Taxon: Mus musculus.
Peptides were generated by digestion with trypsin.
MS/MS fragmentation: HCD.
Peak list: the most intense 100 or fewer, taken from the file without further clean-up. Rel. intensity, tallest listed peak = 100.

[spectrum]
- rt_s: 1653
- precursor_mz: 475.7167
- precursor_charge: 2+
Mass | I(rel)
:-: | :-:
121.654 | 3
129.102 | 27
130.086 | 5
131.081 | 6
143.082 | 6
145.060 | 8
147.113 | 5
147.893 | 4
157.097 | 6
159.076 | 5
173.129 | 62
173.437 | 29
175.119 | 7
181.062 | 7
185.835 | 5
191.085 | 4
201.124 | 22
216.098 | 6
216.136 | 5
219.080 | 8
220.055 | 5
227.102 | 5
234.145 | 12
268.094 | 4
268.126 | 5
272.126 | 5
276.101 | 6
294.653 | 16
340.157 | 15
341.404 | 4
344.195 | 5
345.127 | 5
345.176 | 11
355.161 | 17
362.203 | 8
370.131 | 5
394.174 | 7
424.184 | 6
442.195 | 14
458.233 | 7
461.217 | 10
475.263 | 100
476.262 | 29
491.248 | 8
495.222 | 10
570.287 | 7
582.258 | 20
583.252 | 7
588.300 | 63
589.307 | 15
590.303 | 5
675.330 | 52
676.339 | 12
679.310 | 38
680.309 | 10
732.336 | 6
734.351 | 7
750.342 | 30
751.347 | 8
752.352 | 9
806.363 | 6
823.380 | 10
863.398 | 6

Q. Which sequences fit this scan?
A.
- SGMSPEQSK	99%

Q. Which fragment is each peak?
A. 129.102 = y1-H2O | 130.086 = y1-NH3 | 145.060 = b2 | 147.113 = y1 | 216.136 = y2-H2O | 234.145 = y2 | 276.101 = b3 | 294.653 = y5^2+ | 344.195 = y3-H2O | 345.176 = y3-NH3 | 355.161 = PEQ internal | 362.203 = y3 | 442.195 = SPEQ internal | 491.248 = y4 | 570.287 = y5-H2O | 588.300 = y5 | 589.307 = y5 isotope | 675.330 = y6 | 676.339 = y6 isotope | 806.363 = y7 | 863.398 = y8

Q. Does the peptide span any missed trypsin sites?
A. There are none.

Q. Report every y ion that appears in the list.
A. y1, y2, y3, y4, y5, y6, y7 and y8.

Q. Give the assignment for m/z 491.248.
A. The ion observed at m/z 491.248 is y4. It represents the last 4 residues (EQSK), charge 1+.

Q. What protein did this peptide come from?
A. Serine/arginine repetitive matrix protein 2 (Srrm2, Q8BTI8), residues 1094 to 1102.